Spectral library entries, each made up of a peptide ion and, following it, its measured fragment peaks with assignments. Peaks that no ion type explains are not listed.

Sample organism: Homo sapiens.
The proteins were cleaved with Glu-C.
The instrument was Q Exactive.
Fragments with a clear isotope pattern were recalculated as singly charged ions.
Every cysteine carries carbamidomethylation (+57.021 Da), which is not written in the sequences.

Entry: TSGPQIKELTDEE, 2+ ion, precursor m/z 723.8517
101.071 27 immonium Q
102.055 47 immonium E
130.050 28 y1-H2O
148.060 97 y1
161.092 37 a2
171.076 16 b2-H2O
189.087 30 b2
228.098 18 b3-H2O
259.092 100 y2-H2O
277.103 17 y2
283.140 24 internal GPQ
339.203 7 internal PQI
346.125 16 internal TDE
374.120 15 y3-H2O
392.130 8 y3
396.224 12 internal GPQI
453.209 10 b5-H2O
471.220 10 b5
475.168 7 y4-H2O
493.178 7 y4
566.290 16 b6-H2O
584.303 16 b6
823.429 8 b8-H2O
841.443 18 b8
863.399 28 y7
954.527 21 b9
976.486 14 y8
1055.575 11 b10
1170.600 18 b11
1183.575 12 y10-H2O
1201.590 20 y10
1258.614 7 y11
Conf.: 0.99

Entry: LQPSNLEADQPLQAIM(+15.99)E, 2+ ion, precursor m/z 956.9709
183.149 5 internal PL-CO
185.129 4 internal AI
200.103 3 internal QA
211.144 5 internal PL
225.123 6 b2-NH3
231.097 31 y2-CH4SO
242.150 23 b2
261.127 11 internal IM(+15.99)
277.085 10 y2-H2O
281.124 4 internal PSN-H2O
295.096 100 y2
299.135 12 internal PSN
313.186 7 internal LQA
332.163 12 internal AIM(+15.99)
339.203 34 b3
344.181 4 y3-CH4SO
408.180 20 y3
410.240 25 internal PLQA
412.219 15 internal PSNL
479.216 7 y4
523.252 10 b5-NH3
523.323 12 internal PLQAI
541.261 19 internal PSNLE
589.263 7 y5-H2O
607.275 7 y5
612.299 11 internal PSNLEA
653.361 4 b6
670.362 6 internal PLQAIM(+15.99)
753.418 5 y7-CH4SO
782.409 5 b7
817.414 26 y7
968.468 6 b9
1079.505 7 b10-NH3
1096.526 18 b10
1193.579 11 b11
1505.754 3 b14
Conf.: 0.99

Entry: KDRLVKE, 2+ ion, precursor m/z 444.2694
72.082 6 immonium V
84.045 10 immonium E-H2O
84.082 100 immonium K-NH3
86.097 11 immonium L/I
101.108 5 a1
102.056 18 immonium E
130.050 13 y1-H2O
148.061 50 y1
244.130 3 b2
259.129 6 y2-NH3
276.156 22 y2
400.232 3 b3
435.265 7 parent-H2O++
496.289 4 b4-NH3
497.357 4 internal RLVK
513.316 6 b4
584.389 23 a5
595.358 15 b5-NH3
612.384 41 b5
644.411 5 y5
723.452 26 b6-NH3
740.479 60 b6
759.436 9 y6
Conf.: 0.99

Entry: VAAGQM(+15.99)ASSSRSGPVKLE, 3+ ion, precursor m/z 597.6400
129.066 12 internal AG
130.050 8 y1-H2O
143.082 10 internal AA
143.118 92 a2
148.060 31 y1
171.113 100 b2
186.087 22 internal GQ
197.129 8 internal PV
242.150 14 b3
257.124 18 internal AGQ
261.144 36 y2
389.239 35 y3
404.159 10 internal AGQM(+15.99)
1059.579 26 y10
1146.612 47 y11
1217.647 82 y12
1300.683 25 y13-CH4SO
1364.683 71 y13
1485.766 30 y15-CH4SO
1532.733 9 y15-NH3
1549.765 59 y15
1556.803 63 y16-CH4SO
1603.777 16 y16-NH3
1620.801 73 y16
1627.843 21 y17-CH4SO
1691.842 34 y17
Conf.: 0.99

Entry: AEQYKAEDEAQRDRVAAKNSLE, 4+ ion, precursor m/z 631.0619
173.092 19 a2
201.087 15 b2
261.144 5 y2
329.145 12 b3
935.410 4 b8
1457.778 7 y13
1586.824 19 y14
1683.842 5 y15-H2O
1901.929 34 y17
2013.003 5 y18-NH3
2030.023 27 y18
2042.990 9 b18-NH3
2060.020 5 b18
2174.061 19 b19
2193.088 30 y19
2243.078 15 b20-H2O
2261.088 19 b20
2303.128 73 y20-H2O
2321.149 9 y20
2346.178 60 a21
2356.167 5 b21-H2O
2374.172 12 b21
2432.173 14 y21-H2O
2450.186 9 y21
2521.219 100 parent
Conf.: 0.99